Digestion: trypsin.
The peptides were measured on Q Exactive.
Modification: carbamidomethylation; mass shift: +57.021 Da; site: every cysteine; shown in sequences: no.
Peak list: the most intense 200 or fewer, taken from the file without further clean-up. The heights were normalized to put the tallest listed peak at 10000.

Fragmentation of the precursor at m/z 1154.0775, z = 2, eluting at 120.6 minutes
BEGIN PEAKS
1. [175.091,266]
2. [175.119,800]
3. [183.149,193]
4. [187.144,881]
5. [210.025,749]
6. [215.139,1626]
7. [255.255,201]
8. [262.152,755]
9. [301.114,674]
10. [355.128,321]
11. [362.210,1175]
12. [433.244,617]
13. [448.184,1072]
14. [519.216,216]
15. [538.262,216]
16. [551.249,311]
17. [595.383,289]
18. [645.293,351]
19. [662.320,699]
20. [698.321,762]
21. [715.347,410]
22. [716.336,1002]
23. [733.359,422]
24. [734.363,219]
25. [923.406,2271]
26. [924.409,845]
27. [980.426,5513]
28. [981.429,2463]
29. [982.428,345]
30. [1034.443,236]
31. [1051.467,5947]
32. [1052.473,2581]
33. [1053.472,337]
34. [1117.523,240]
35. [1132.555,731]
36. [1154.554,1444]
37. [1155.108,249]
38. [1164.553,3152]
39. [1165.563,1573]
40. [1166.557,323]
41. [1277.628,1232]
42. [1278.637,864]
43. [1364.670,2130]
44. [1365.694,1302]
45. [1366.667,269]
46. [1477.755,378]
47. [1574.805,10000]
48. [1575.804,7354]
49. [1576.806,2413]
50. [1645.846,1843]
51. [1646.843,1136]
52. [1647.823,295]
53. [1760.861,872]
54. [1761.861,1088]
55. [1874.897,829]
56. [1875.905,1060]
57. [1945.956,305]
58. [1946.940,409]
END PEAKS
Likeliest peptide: TLFANDAPLSLIAGPCQFESR
Certainty: 99%
Modified residues: only the fixed ones
Formula: C102H159N27O32S
Calculated monoisotopic mass: 2306.1365 Da
Matched intensity: 90%
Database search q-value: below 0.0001
Neutral mass: 2306.140 Da
Peak labels:
ion	m/z
y14	1574.805
y14 M+1	1575.804
y9	1051.467
y8	980.426
y10	1164.553
y9 M+1	1052.473
y8 M+1	981.429
y14 M+2	1576.806
y7	923.406
y12	1364.670
y15	1645.846
b2	215.139
y10 M+1	1165.563
y11	1277.628
b3	362.210
y15 M+1	1646.843
y16 M+1	1761.861
internal-FAND	448.184
y17 M+1	1875.905
b7-NH3	716.336
a2	187.144
y16	1760.861
y11 M+1	1278.637
y7 M+1	924.409
y17	1874.897
y1	175.119
y2	262.152
b6	662.320
internal-AND	301.114
b4	433.244
b7	733.359
b7-H2O	715.347
y13	1477.755
b6-NH3	645.293
y8 M+2	982.428
y9 M+2	1053.472
y10 M+2	1166.557
y18	1945.956
internal-PLSLIA	595.383
y9-NH3	1034.443
b7 M+1	734.363
y4	538.262